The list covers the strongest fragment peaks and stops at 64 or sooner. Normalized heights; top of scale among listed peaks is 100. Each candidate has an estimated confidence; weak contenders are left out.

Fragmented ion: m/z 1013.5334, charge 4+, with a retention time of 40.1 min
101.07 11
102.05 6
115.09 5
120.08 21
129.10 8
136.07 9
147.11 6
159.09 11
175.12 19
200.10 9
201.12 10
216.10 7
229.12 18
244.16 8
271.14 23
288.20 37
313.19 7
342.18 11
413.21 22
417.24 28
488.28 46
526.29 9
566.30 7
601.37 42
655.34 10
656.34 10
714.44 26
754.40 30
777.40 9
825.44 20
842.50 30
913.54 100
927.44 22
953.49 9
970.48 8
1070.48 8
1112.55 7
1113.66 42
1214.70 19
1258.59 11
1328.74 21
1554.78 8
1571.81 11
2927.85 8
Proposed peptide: AAQAALEVAQSKQEQAQIALDSEVGGENTTVAQLLAELR
Match probability: 0.99
Modified residues: none
Calculated mass: 4050.0869 Da
Precursor error: +4.3 ppm
Matched intensity: 82%
Cleavages seen: 21 of 38
Protein match: Multidrug resistance protein MdtA-like barrel-sandwich hybrid domain-containing protein (VC_A0047, Q9KNB8)
Precursor neutral mass: 4050.104 Da
Fragment matches: imm Q 101.07; imm E 102.05; a2 115.09; y1 175.12; int(AQ) 200.10; int(TV) 201.12; int(QS) 216.10; int(EV) 229.12; b3 271.14; y2 288.20; int(AQI) 313.19; b4 342.18; b5 413.21; y3 417.24; y4 488.28; b6 526.29; y5 601.37; b7 655.34; y6 714.44; b8 754.40; b15^2+ 777.40; b9 825.44; y7 842.50; y8 913.54; b10 953.49; y10 1113.66; y11 1214.70; y12 1328.74; y15-NH3 1554.78; y15 1571.81

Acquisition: The sample derives from Vibrio cholerae O1 biovar El Tor str. N16961. The sample: material: cell lysate immunoprecipitate; genotype: wild type with SPA-tagged vcdP over-expression plasmid; treatment: anti-FLAG pull-down; medium: LB; time: mid-log phase. Enzyme: trypsin. Note that the data were acquired on Q Exactive Plus with HCD fragmentation.